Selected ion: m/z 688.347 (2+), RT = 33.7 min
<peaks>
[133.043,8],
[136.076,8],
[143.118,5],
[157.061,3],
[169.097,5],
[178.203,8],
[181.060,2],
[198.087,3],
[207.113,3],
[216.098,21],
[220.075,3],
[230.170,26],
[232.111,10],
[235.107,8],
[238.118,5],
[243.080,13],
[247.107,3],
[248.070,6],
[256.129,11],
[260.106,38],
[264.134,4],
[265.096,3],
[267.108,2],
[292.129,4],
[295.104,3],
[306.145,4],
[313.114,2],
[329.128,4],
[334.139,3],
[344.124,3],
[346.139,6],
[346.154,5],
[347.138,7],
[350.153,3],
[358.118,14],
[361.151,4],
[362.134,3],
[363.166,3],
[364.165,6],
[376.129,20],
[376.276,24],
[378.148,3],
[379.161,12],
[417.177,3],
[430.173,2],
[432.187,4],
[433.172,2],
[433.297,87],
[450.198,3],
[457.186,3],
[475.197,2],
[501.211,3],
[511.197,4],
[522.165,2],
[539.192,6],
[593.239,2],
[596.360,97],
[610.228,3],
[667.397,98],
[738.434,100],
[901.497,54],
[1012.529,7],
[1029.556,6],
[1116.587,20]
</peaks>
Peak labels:
376.28  y1
433.30  y2
596.36  y3
667.40  y4
738.43  y5
901.50  y6
1029.56  y7
1116.59  y8
260.11  b2
347.14  b3
475.20  b4
1012.53  y7-NH3
329.13  b3-H2O
457.19  b4-H2O
232.11  a2
198.09  SQ-H2O internal
207.11  YA-CO internal
216.10  SQ internal
220.08  C[Carbamidomethyl]S-CO internal
235.11  YA internal
248.07  C[Carbamidomethyl]S internal
264.13  QY-CO internal
292.13  QY internal
306.15  YAA internal
358.12  C[Carbamidomethyl]SQ-H2O internal
361.15  SQY-H2O internal
363.17  QYA internal
376.13  C[Carbamidomethyl]SQ internal
379.16  SQY internal
450.20  SQYA internal
539.19  C[Carbamidomethyl]SQY internal
133.04  imm(C(cam))
136.08  imm(Y)
230.17  whole tag
Interpretation: VC[Carbamidomethyl]SQYAAYGK[TMT6plex]
Assignment confidence: 99%
Other contenders: -
Calculated monoisotopic mass: 1374.6805 Da | Matched intensity: 86% | Bond coverage: 8 of 9 | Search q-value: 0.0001 | Source protein: Vitamin D-binding protein (Gc, P21614) | Location: 219-228 | Organism: Mus musculus | Measured neutral mass: 1374.679 Da | Order taken from the database: V1-C2

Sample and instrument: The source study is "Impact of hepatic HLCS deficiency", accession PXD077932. The sample under study is from Mus musculus. Sample conditions: run type: fraction series; material: liver; genotype: Hlcs floxed; time: 24 h fasted; tmt mix: eGFP-injected control and iCre-injected Hlcs liver knockout; fraction: 19. Digestion protease: trypsin. Spectra from Orbitrap Fusion Lumos, fragmentation method HCD.